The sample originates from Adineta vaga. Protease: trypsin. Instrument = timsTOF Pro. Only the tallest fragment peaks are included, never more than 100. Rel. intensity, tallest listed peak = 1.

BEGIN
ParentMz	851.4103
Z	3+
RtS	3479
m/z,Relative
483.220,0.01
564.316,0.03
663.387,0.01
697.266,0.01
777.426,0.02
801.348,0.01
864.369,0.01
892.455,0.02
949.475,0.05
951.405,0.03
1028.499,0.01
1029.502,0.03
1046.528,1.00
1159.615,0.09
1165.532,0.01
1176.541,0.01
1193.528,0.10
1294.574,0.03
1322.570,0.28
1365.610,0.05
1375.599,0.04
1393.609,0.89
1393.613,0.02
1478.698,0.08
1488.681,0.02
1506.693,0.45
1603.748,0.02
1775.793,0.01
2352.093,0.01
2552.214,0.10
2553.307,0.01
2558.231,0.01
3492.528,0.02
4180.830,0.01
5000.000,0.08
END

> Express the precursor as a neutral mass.
It is 2551.209 Da, since (m/z − 1.00728) × 3 gives that value.

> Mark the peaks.
483.220 PGDNV internal; 564.316 y5+; 663.387 y6+; 777.426 y7+; 892.455 y8+; 949.475 y9+; 951.405 b8+; 1029.502 y10-NH3+; 1046.528 y10+; 1159.615 y11+; 1165.532 a10+; 1193.528 b10+; 1294.574 a11+; 1322.570 b11+; 1365.610 a12+; 1375.599 b12-H2O+; 1393.609 b12+; 1478.698 a13+; 1488.681 b13-H2O+; 1506.693 b13+; 1603.748 b14+; 1775.793 b16+; 2352.093 y21+; 2552.214 parent+

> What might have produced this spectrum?
SIEM(+15.99)HHEALEEALPGDNVGFNVK, 0.99

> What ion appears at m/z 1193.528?
At m/z 1193.528: b10+, corresponding to the first 10 residues (SIEMHHEALE), charge 1+.

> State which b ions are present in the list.
b8, b10, b11, b12, b13, b14 and b16.